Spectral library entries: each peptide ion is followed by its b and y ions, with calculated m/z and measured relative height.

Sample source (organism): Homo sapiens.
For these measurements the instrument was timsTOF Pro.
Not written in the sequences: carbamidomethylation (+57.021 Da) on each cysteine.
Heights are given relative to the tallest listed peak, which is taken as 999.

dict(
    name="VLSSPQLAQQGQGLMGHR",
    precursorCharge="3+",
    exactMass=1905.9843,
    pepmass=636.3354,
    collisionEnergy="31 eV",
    m_z=[213.16, 300.19, 312.18, 369.20, 387.22, 399.71, 428.22, 492.25, 500.24, 591.79, 612.34, 613.32, 648.34, 670.35, 712.36, 760.89, 796.46, 798.40, 804.41, 847.92, 855.43, 904.47, 983.48, 1052.57, 1111.54, 1182.58, 1295.66],
    height=[386, 497, 491, 579, 502, 397, 999, 613, 425, 430, 287, 326, 563, 601, 497, 806, 254, 386, 375, 420, 883, 315, 436, 254, 353, 182, 110],
    annotation=["b2", "b3", "y2", "y3", "b4", "y7²⁺", "y8²⁺", "y9²⁺", "y4", "y11²⁺", "b6", "y5", "y12²⁺", "y6", "y13²⁺", "y14²⁺", "b8", "y7", "y15²⁺", "y16²⁺", "y8", "y17²⁺", "y9", "b10", "y10", "y11", "y12"]
)

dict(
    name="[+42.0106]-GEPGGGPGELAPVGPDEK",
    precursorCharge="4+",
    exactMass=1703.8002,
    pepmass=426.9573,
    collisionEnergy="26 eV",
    m_z=[371.19, 463.25, 488.24, 604.81, 651.27],
    height=[649, 716, 999, 907, 533],
    annotation=["y7²⁺", "y9²⁺", "y4", "y12²⁺", "b8"]
)

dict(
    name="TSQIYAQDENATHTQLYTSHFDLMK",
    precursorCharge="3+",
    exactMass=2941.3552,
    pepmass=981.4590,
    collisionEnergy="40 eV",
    m_z=[317.15, 391.24, 430.23, 506.26, 593.29, 664.33, 742.37, 790.39, 792.39, 810.90, 844.88, 861.42, 877.42, 896.94, 907.42, 978.47, 982.95, 1018.48, 1036.46, 1075.99, 1076.99, 1140.02, 1141.53, 1175.54, 1254.62, 1257.07, 1276.57, 1313.62],
    height=[845, 490, 999, 335, 650, 148, 691, 80, 409, 463, 496, 483, 442, 409, 161, 302, 523, 543, 597, 697, 288, 248, 248, 161, 148, 516, 221, 557],
    annotation=["b3", "y3", "b4", "y4", "b5", "b6", "y12²⁺", "y6", "b7", "y13²⁺", "b15²⁺", "y14²⁺", "y7", "y15²⁺", "b8", "y8", "b17²⁺", "y17²⁺", "b9", "y18²⁺", "b19²⁺", "y19²⁺", "y9", "y20²⁺", "y10", "y21²⁺", "b22²⁺", "y22²⁺"]
)

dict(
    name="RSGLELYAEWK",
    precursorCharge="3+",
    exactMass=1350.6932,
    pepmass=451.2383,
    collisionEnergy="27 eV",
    m_z=[244.14, 301.16, 333.19, 414.25, 462.23, 526.28, 533.27, 543.29, 656.37, 696.34, 809.42, 819.44, 1019.52],
    height=[92, 144, 42, 358, 81, 70, 426, 999, 346, 211, 121, 65, 44],
    annotation=["b2", "b3", "y2", "b4", "y3", "y8²⁺", "y4", "b5", "b6", "y5", "y6", "b7", "b9"]
)

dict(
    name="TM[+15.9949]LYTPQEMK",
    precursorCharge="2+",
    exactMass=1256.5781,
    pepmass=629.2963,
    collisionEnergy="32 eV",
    m_z=[249.09, 278.15, 362.17, 407.20, 525.24, 626.29, 632.31, 733.35, 896.42, 980.44, 1009.50, 1156.54],
    height=[481, 424, 546, 999, 345, 661, 589, 740, 647, 381, 510, 539],
    annotation=["b2", "y2", "b3", "y3", "b4", "b5", "y5", "y6", "y7", "b8", "y8", "y9"]
)

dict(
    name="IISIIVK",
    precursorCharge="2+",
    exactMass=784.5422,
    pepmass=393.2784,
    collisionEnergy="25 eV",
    m_z=[246.18, 314.21, 359.27, 427.29, 472.35, 540.38, 559.38, 672.47],
    height=[599, 999, 595, 355, 340, 420, 579, 175],
    annotation=["y2", "b3", "y3", "b4", "y4", "b5", "y5", "y6"]
)

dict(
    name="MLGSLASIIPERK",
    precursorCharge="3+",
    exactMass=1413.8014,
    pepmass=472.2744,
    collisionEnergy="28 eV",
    m_z=[245.13, 432.26, 502.27, 529.31, 585.85, 642.39, 642.39, 755.48, 842.51, 913.55],
    height=[321, 459, 390, 699, 276, 540, 999, 422, 426, 106],
    annotation=["b2", "y3", "b5", "y4", "y11²⁺", "y12²⁺", "y5", "y6", "y7", "y8"]
)

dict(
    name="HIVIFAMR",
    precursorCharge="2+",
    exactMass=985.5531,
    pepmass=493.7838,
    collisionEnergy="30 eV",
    m_z=[251.15, 306.16, 350.22, 377.20, 463.30, 524.26, 610.37, 637.35, 681.41, 736.42, 849.50],
    height=[165, 219, 186, 106, 197, 195, 165, 273, 174, 999, 165],
    annotation=["b2", "y2", "b3", "y3", "b4", "y4", "b5", "y5", "b6", "y6", "y7"]
)

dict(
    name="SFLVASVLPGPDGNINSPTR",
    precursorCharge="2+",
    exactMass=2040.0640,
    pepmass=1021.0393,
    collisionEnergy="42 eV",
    m_z=[235.11, 348.19, 373.22, 447.26, 460.25, 518.30, 574.29, 605.33, 687.38, 704.40, 817.48, 858.44, 914.53, 1070.52, 1127.54, 1224.60, 1337.68, 1523.78],
    height=[294, 547, 158, 322, 158, 999, 223, 458, 238, 439, 693, 356, 213, 152, 204, 588, 148, 238],
    annotation=["b2", "b3", "y3", "b4", "y4", "b5", "y5", "b6", "y6", "b7", "b8", "y8", "b9", "y10", "y11", "y12", "y13", "y15"]
)

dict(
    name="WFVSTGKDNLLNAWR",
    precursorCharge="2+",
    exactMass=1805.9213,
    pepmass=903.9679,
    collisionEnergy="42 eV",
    m_z=[334.15, 432.24, 433.22, 546.28, 659.36, 886.49, 1001.52, 1129.61, 1186.63, 1287.68, 1374.71],
    height=[789, 568, 768, 484, 999, 105, 137, 704, 389, 599, 641],
    annotation=["b2", "y3", "b3", "y4", "y5", "y7", "y8", "y9", "y10", "y11", "y12"]
)

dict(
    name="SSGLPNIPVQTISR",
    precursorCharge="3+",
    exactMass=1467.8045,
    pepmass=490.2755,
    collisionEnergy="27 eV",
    m_z=[375.24, 442.23, 457.28, 476.28, 604.34, 691.39, 865.48],
    height=[999, 439, 554, 390, 366, 323, 372],
    annotation=["y3", "b5", "y8²⁺", "y4", "y5", "y13²⁺", "b9"]
)

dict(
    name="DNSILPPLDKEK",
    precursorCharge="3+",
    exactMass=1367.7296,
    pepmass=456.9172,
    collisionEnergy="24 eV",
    m_z=[317.11, 365.21, 413.74, 430.19, 470.28, 519.28, 632.36, 729.41, 826.47, 939.55],
    height=[486, 862, 999, 295, 437, 328, 257, 470, 328, 295],
    annotation=["b3", "y6²⁺", "y7²⁺", "b4", "y8²⁺", "y4", "y5", "y6", "y7", "y8"]
)